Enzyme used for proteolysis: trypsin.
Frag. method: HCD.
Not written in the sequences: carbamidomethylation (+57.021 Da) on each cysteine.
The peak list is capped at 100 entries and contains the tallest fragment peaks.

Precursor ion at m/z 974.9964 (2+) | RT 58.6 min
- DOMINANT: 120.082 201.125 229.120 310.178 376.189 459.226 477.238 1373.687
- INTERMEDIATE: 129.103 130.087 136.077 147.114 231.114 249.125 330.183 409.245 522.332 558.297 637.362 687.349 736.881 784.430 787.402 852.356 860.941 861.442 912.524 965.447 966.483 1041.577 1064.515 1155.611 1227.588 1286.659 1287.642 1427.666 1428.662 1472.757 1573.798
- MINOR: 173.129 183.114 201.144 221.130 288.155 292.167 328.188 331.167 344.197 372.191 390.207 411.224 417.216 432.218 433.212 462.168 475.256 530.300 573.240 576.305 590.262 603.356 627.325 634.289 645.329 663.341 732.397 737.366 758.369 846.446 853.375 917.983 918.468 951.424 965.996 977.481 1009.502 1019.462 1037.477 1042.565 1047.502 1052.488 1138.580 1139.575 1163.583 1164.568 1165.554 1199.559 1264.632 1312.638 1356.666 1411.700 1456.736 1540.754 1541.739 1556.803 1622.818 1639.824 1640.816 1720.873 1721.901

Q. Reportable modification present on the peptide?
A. None to report.

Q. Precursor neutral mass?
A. 1947.978 Da [(m/z − 1.00728) × 2].

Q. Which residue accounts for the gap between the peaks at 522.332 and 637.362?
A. The step is 115.030; aspartate (D) has residue mass 115.027 and matches it.

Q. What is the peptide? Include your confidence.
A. DIFTVSMNEKFDLVYK, very strong, 99%

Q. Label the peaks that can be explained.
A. 147.114 [y1], 310.178 [y2], 409.245 [y3], 522.332 [y4], 637.362 [y5], 784.430 [y6], 912.524 [y7], 1041.577 [y8], 1155.611 [y9], 1286.659 [y10], 1373.687 [y11], 687.349 [y11^2], 1472.757 [y12], 736.881 [y12^2], 1573.798 [y13], 787.402 [y13^2], 1720.873 [y14], 860.941 [y14^2], 229.120 [b2], 376.189 [b3], 477.238 [b4], 576.305 [b5], 663.341 [b6], 1037.477 [b9], 1165.554 [b10], 1312.638 [b11], 1427.666 [b12], 1540.754 [b13], 1639.824 [b14], 129.103 [y1-H2O], 130.087 [y1-NH3], 292.167 [y2-H2O], 1138.580 [y9-NH3], 1356.666 [y11-NH3], 459.226 [b4-H2O], 558.297 [b5-H2O], 645.329 [b6-H2O], 1019.462 [b9-H2O], 201.125 [a2], 965.996 [p-H2O^2], 966.483 [p-NH3^2], 221.130 [internal FT-CO], 231.114 [internal FT-H2O], 249.125 [internal FT], 288.155 [internal TVS], 328.188 [internal DLV], 372.191 [internal NEK], 462.168 [internal SMNE], 475.256 [internal FDLV], 120.082 [imm. F], 136.077 [imm. Y], 861.442 [y14^2 isotope], 1139.575 [y9-NH3 isotope], 1428.662 [b12 isotope], 1640.816 [b14 isotope]

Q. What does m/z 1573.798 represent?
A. At m/z 1573.798 the ion is y13, which denotes the last 13 residues (TVSMNEKFDLVYK), charge 1+.

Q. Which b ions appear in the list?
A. b2, b3, b4, b5, b6, b9, b10, b11, b12, b13 and b14.

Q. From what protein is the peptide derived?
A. Sulfotransferase 4A1 (SULT4A1, Q9BR01), residues 255 to 270.